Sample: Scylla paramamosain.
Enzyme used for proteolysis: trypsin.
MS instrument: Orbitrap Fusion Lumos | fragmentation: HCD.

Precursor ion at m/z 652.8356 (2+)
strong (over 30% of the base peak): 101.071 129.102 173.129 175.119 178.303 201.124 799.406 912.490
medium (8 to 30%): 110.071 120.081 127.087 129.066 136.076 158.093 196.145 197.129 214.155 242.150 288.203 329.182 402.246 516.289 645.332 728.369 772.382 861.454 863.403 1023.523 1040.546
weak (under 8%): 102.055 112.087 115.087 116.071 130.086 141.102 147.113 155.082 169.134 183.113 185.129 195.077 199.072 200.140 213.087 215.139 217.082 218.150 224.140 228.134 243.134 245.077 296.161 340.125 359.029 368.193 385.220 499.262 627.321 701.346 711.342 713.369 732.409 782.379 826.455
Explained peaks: y1 +R at 175.119; y2 +L at 288.203; y3 +N at 402.246; y4 +N at 516.289; y5 +E at 645.332; y7 +AM(+15.99) at 863.403; b2 +SL at 201.124; b3 +Q at 329.182; y1-NH3 at 158.093; y3-NH3 at 385.220; y4-NH3 at 499.262; y5-H2O at 627.321; y6-CH4SO at 728.369; y7-CH4SO at 799.406; y8-CH4SO at 912.490; y9-CH4SO at 1040.546; b2-H2O at 183.113; a2 at 173.129; imm Q at 101.071; imm E at 102.055; imm R-NH3 at 112.087
Peptide call: SLQIAM(+15.99)ENNLR
Conf.: 0.99
Mods: oxidation on M6; Monoisotopic mass: 1303.6554 Da; Error: +0.9 ppm; Explained intensity: 58%; Backbone bonds with an ion: 8 of 10; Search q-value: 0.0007; Species: Scylla paramamosain; Order not fixed by the main ion series: S1-L2, A5-M6